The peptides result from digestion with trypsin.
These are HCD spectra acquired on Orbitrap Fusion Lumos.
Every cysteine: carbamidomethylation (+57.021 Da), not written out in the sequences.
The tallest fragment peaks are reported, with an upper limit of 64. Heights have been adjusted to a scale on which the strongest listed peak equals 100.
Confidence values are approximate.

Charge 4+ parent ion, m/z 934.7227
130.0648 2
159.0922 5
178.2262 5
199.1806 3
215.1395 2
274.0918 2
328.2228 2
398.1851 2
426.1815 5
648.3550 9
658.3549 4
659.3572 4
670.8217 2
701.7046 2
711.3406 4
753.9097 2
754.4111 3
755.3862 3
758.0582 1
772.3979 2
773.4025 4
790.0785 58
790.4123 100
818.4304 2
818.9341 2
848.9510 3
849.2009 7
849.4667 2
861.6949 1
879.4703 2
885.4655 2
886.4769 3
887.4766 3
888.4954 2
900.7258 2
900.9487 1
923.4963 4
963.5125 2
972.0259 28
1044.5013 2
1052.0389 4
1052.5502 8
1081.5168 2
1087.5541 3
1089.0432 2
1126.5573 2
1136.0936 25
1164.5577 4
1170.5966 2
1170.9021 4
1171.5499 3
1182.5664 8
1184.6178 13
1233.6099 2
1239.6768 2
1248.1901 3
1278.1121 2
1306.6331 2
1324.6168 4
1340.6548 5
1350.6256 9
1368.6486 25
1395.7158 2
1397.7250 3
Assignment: LIDALESHSDTWPPACPPLEPARLEEITGFFAR (highly likely)
Mods: only the fixed ones | Molecular formula: C169H255N43O51S | Calculated monoisotopic mass: 3734.8403 Da | Intensity explained: 76% | Backbone bonds with an ion: 11 of 32 | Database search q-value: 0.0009
Explained peaks:
y13++: 753.91
y14++ +E: 818.43
y16++ +PL: 923.50
y17++ +P: 972.03
y17+++: 648.36
y18++ +C: 1052.04
y18+++: 701.70
y19++ +A: 1087.55
y20++ +P: 1136.09
y21++ +P: 1184.62
y21+++: 790.08
b8: 879.47
b10 +SD: 1081.52
b11 +T: 1182.57
b12 +W: 1368.65
y17-NH3++: 963.51
b11-H2O: 1164.56
b12-H2O: 1350.63
a2: 199.18
a12: 1340.65
int. IT: 215.14
int. PPAC: 426.18
imm W: 159.09
y13++ 13C: 754.41
y21+++ 13C: 790.41
y14++ 13C: 818.93